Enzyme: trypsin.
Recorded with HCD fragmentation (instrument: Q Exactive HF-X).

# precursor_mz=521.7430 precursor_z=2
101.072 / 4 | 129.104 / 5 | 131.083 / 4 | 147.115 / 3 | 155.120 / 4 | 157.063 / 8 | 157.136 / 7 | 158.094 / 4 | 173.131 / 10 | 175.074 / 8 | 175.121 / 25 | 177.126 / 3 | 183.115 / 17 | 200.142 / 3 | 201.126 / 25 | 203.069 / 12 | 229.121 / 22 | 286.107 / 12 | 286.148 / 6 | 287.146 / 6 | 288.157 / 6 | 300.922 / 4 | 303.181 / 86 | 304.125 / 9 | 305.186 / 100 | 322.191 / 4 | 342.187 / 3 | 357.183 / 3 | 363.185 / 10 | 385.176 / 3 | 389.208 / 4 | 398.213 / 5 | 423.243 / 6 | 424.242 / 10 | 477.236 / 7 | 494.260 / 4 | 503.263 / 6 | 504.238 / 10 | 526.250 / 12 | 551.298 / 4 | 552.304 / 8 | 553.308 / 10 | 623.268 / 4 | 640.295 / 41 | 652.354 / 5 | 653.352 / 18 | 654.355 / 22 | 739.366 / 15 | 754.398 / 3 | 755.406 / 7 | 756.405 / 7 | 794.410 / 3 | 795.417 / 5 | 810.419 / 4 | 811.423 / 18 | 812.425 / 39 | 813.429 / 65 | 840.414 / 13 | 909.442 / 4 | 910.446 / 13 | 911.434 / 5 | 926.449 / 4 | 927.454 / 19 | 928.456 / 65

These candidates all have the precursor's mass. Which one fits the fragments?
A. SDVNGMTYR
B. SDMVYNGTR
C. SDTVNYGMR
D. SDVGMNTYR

SDTVNYGMR, choice C. Counting the matched b and y ions gives 3 for A, 3 for B, 7 for C and 3 for D.

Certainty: 0.99
Ions assigned: 640.295 is y(5), 175.121 is y(1), 739.366 is y(6), 840.414 is y(7), 203.069 is b(2), 526.250 is y(4), 286.107 is b(3)-H2O, 363.185 is y(3), 175.074 is a(2), 158.094 is y(1)-NH3, 623.268 is y(5)-NH3, 385.176 is b(4)-H2O